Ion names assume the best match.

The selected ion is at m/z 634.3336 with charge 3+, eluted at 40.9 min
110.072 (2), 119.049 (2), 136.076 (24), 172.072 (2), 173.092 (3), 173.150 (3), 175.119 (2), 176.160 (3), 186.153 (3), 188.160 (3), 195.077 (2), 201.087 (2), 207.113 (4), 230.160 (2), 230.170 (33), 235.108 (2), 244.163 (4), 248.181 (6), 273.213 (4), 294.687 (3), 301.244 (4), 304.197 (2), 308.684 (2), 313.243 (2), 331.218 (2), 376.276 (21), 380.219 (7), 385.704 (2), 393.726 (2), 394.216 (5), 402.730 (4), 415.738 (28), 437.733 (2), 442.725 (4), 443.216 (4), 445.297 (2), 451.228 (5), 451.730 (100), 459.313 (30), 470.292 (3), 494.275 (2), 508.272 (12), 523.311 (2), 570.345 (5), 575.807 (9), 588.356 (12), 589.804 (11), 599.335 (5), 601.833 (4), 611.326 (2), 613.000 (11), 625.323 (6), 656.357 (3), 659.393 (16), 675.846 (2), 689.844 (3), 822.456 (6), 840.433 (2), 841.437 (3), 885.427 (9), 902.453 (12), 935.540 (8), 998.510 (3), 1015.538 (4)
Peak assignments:
376.276 y1
523.311 y2
331.218 b1
244.163 b2²⁺
308.684 b3²⁺
394.216 b5²⁺
902.453 b6
451.730 b6²⁺
1015.538 b7
508.272 b7²⁺
589.804 b8²⁺
625.323 b9²⁺
689.844 b10²⁺
459.313 y2-CH4SO
588.356 y3-CH4SO
659.393 y4-CH4SO
822.456 y5-CH4SO
935.540 y6-CH4SO
470.292 b2-NH3
599.335 b3-NH3
656.357 b4-NH3
385.704 b5-NH3²⁺
885.427 b6-NH3
442.725 b6-H2O²⁺
443.216 b6-NH3²⁺
998.510 b7-NH3
613.000 precursor-CH4SO³⁺
172.072 GN internal
173.092 AE-CO internal
201.087 AE internal
207.113 YA-CO internal
235.108 YA internal
136.076 imm(Y)
230.170 intact tag
Best hit: [+229.1629]-TREGNDLYAEM[+15.9949]K[+229.1629]
Estimated confidence: very strong, 99%
Molecular formula: C75[13C]8H135N19[15N]2O27S | Monoisotopic mass: 1899.9766 Da | Cleavages seen: 10 of 11 | Organism: Emiliania huxleyi | Order not fixed by the main ion series: G4-N5

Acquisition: Source species: Emiliania huxleyi. Enzyme: trypsin. Which instrument and fragmentation? Q Exactive HF and HCD.